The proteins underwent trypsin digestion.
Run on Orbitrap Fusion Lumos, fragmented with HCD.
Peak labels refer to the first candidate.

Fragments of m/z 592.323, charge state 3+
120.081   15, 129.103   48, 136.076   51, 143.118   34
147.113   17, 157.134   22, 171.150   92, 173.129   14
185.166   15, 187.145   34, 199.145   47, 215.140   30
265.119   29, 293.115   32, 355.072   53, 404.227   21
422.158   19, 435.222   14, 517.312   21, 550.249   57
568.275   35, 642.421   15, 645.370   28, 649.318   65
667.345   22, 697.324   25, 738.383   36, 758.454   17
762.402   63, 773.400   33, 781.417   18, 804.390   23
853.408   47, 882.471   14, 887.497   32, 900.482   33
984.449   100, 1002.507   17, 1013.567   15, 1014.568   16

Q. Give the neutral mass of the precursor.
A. 1773.947 Da, i.e. (m/z − 1.00728) × 3.

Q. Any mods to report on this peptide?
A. Modified: yes (deamidation on N12).

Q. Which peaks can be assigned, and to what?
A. 147.113 [y1 +K], 435.222 [y5], 550.249 [y6 +N[Deamidated]], 649.318 [y7 +V], 762.402 [y8 +I], 215.140 [b2 +IT], 900.482 [b8], 1013.567 [b9 +I], 129.103 [y1-H2O], 781.417 [b7-H2O], 882.471 [b8-H2O], 187.145 [a2], 1014.568 [b9 isotope]

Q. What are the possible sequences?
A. ITINKDNTIIVN[Deamidated]GSGSK
Est. probability: 0.99
Competing matches: none

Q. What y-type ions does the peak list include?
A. y1, y5, y6, y7 and y8.

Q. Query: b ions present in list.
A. b2, b8 and b9.

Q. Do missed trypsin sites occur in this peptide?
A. 1 in total, after K5.